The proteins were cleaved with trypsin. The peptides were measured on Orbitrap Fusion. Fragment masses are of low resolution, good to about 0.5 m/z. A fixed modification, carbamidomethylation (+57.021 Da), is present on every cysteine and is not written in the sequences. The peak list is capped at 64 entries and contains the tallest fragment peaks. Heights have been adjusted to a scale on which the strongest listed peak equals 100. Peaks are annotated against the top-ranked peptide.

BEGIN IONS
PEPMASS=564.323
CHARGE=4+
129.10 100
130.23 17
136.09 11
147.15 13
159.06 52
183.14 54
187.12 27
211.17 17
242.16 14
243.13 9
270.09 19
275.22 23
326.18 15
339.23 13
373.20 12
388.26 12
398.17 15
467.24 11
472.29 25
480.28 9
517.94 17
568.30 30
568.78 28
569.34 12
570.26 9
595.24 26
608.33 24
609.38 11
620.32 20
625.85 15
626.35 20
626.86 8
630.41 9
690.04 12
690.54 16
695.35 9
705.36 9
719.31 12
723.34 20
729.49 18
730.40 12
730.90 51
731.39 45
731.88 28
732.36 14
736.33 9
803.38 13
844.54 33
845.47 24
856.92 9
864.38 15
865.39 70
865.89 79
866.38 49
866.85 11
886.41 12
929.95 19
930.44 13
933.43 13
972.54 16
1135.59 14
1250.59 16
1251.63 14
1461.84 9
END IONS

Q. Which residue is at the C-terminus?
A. Lysine, K.

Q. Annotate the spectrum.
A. 147.15 [y1], 275.22 [y2], 388.26 [y3], 630.41 [y5], 729.49 [y6], 844.54 [y7], 972.54 [y8], 1135.59 [y9], 568.30 [y9^2], 1250.59 [y10], 626.35 [y10^2], 730.90 [y12^2], 865.89 [y15^2], 929.95 [y16^2], 620.32 [y16^3], 719.31 [y19^3], 187.12 [b2], 129.10 [y1-H2O], 159.06 [a2], 136.09 [imm Y], 1251.63 [y10+i]

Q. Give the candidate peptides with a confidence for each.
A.
1) VSPIKPGDPIDYKDVELLKK (prob. 0.99)

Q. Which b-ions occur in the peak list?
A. b2.

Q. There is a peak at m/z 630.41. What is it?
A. The signal at m/z 630.41 is annotated y5: the last 5 residues (ELLKK), charge 1+.

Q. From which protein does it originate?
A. Small ribosomal subunit protein bS18 (rpsR, Q10Y89), residues 9 to 28.